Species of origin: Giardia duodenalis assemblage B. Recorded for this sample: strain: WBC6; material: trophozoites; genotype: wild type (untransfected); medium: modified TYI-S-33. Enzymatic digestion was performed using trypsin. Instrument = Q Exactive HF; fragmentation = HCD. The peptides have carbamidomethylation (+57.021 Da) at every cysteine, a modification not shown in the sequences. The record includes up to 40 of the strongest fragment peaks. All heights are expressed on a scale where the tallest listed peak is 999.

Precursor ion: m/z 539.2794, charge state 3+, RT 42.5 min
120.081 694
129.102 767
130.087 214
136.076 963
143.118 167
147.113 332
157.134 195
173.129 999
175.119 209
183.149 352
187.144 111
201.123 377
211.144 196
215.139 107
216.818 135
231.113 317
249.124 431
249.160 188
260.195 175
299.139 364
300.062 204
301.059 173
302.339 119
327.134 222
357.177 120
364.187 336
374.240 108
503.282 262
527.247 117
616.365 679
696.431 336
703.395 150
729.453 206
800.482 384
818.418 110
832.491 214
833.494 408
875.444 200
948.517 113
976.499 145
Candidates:
1) SIYYITGDSLENLK (confidence 99%)
Formula: C73H114N16O25 | Precursor mass error: +1.4 ppm | Explained intensity: 58% | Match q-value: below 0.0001 | Neutral mass: 1614.816 Da | Residues the ladder does not order: S1-I2
Fragment annotation: {"y1-18": 129.102, "y1-17": 130.087, "imm(Y)": 136.076, "y1": 147.113, "a2": 173.129, "internal IT-28": 187.144, "b2": 201.123, "internal IT": 215.139, "y2": 260.195, "internal YY-28": 299.139, "internal YY": 327.134, "internal LEN": 357.177, "b3": 364.187, "y3": 374.240, "y4": 503.282, "b4": 527.247, "y5": 616.365, "y6": 703.395, "y7": 818.418, "y8": 875.444, "y9": 976.499}